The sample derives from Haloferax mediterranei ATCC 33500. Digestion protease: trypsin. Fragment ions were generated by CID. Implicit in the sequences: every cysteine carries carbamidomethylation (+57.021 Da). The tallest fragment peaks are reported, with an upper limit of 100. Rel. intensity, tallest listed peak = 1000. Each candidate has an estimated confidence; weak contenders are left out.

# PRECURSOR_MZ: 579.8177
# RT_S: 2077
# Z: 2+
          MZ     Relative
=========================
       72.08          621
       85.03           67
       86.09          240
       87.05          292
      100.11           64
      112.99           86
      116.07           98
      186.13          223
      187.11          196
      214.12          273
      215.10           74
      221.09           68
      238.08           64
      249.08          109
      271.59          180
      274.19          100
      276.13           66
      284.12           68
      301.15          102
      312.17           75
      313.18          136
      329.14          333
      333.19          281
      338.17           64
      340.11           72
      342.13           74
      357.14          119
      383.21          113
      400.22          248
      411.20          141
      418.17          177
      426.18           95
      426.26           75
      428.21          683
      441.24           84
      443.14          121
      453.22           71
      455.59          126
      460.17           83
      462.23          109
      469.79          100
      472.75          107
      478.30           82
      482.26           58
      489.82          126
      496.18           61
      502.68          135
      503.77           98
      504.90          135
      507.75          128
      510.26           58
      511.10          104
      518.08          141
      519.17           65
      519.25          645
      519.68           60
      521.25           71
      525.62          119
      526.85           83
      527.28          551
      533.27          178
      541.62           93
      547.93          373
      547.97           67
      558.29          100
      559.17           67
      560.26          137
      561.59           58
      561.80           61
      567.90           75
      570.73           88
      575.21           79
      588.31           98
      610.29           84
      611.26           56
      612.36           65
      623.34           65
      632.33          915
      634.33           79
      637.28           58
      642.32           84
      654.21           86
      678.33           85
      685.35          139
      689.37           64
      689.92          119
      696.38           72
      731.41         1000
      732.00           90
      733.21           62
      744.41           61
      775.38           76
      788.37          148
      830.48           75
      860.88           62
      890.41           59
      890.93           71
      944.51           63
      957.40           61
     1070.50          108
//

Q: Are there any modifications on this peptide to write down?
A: No reportable modification.

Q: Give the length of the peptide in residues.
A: Peptide length = 11 residues.

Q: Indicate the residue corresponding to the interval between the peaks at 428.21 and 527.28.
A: The residue mass of valine (V) is 99.07, which matches the gap of 99.07.

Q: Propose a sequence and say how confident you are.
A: VDNVVIGEGTR
Certainty: probable, 90%

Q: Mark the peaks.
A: y(7) (731.41) | y(6) (632.33) | b(4) (428.21) | y(5) (519.25) | imm(V) (72.08) | b(5) (527.28) | b(3) (329.14) | imm(N) (87.05) | y(3) (333.19) | int. NV (214.12) | a(4) (400.22) | imm(L/I) (86.09) | a(2) (187.11) | b(4)-NH3 (411.20) | int. NVV (313.18) | y(4) (462.23) | y(9)++ (472.75) | a(3) (301.15) | y(8) (830.48) | b(2) (215.10) | b(6)-NH3 (623.34) | y(9) (944.51) | b(5)-NH3 (510.26)

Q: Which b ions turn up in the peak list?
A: b2, b3, b4 and b5.

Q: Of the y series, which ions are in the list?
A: y3, y4, y5, y6, y7, y8 and y9.